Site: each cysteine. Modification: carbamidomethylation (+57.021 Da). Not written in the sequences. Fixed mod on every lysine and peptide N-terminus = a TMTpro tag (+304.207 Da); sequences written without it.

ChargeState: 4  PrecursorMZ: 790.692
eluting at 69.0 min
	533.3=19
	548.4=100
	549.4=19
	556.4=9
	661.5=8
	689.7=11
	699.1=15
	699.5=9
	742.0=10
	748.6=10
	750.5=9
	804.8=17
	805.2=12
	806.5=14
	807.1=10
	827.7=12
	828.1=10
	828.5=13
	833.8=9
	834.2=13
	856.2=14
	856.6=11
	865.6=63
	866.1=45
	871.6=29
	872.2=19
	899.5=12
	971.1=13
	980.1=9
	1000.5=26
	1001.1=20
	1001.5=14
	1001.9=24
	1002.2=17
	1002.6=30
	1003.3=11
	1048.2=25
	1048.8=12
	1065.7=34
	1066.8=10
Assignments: 548.4 (y2 +PK), 661.5 (y3 +L), 748.6 (y4 +S), 1065.7 (y7 +PGY), 556.4 (b4^2), 742.0 (b8^2), 806.5 (b9^2 +E), 856.2 (b10^2 +V), 899.5 (b11^2 +S), 1048.2 (b13^2 +CH), 549.4 (y2 13C), 1066.8 (y7 13C)
First choice: KFVQGNTVEVSCHPGYSLPK
Chance of being right: 0.99
Molecular formula: C124[13C]21H230N30[15N]6O39S
Theoretical neutral mass: 3158.7368 Da
Observed mass: 3158.739 Da
Residues the ladder does not order: K1-Q4, G5-V8, C12-H13, P14-Y16, P19-K20

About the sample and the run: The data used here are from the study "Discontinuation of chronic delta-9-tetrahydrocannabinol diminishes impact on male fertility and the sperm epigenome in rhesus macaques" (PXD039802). Organism: Macaca mulatta. Sample conditions: run type: fraction series; material: seminal fluid; mixed conditions: pre-THC, moderate THC, heavy THC and post-discontinuation samples plus pooled reference. enzyme=trypsin. Source instrument: Orbitrap Fusion. Fragment m/z values are accurate only to about 0.5.